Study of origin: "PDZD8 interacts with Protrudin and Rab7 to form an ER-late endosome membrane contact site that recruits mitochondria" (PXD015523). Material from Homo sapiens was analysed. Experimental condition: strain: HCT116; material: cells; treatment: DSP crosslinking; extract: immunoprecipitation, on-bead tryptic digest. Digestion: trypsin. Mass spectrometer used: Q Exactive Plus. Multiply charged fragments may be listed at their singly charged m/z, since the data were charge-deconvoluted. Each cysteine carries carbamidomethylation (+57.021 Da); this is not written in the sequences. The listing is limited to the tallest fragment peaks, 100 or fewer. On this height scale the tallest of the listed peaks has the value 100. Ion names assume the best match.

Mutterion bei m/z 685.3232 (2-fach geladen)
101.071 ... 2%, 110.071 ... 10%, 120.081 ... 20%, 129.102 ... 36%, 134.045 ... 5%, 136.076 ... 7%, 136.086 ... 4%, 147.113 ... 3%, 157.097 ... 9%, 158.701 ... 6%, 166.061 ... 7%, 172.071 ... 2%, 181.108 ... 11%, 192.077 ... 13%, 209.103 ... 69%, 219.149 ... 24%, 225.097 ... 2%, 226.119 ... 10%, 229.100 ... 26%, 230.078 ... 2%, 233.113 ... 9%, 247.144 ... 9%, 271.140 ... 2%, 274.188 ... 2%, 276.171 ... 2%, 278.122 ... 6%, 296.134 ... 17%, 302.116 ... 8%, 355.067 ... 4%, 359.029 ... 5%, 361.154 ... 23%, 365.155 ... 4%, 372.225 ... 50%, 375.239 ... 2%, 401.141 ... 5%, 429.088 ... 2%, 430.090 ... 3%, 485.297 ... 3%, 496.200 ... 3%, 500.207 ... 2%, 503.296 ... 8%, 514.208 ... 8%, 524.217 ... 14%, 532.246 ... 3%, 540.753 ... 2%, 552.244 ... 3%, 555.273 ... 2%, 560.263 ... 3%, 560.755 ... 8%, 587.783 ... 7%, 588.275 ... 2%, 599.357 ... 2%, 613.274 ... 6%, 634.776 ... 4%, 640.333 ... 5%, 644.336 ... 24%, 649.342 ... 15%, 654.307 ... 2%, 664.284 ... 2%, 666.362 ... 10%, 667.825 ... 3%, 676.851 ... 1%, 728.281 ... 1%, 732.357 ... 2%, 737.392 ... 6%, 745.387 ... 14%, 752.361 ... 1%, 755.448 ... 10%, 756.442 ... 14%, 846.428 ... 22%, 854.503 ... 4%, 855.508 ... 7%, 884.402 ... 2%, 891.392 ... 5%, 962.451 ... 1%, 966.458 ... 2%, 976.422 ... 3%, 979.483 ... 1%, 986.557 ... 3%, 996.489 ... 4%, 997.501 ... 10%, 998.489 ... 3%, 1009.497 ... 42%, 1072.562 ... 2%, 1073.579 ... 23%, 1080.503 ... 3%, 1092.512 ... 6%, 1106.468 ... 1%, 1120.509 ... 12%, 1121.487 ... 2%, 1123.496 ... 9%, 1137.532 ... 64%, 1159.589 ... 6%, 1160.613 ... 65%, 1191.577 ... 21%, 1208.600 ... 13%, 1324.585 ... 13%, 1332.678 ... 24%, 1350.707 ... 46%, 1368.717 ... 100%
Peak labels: immonium Q 101.07 | immonium F 120.08 | y1 134.05 | immonium Y 136.08 | a2 219.15 | y2 233.11 | b2 247.14 | b3 375.24 | b4 503.30 | b9-NH3++ 532.25 | b9++ 540.75 | b10-H2O++ 560.26 | b10-NH3++ 560.76 | b5-NH3 649.34 | b5 666.36 | b6 737.39 | b8 966.46 | b9 1080.50 | y10-NH3 1106.47 | b10-NH3 1120.51 | y10 1123.50 | b10 1137.53
Interpretation: VFKQYANDNGVD
Match probability: 99%
PTMs: none
Monoisotopic mass: 1368.6310 Da
Precursor mass error: +0.6 ppm
Explained intensity: 20%
Backbone bonds with an ion: 9 of 11
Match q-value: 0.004
Source protein: Immunoglobulin G-binding protein G (spg, P06654)
Neutral mass: 1368.632 Da
Residues whose order the peaks leave open: V1-F2, N7-D8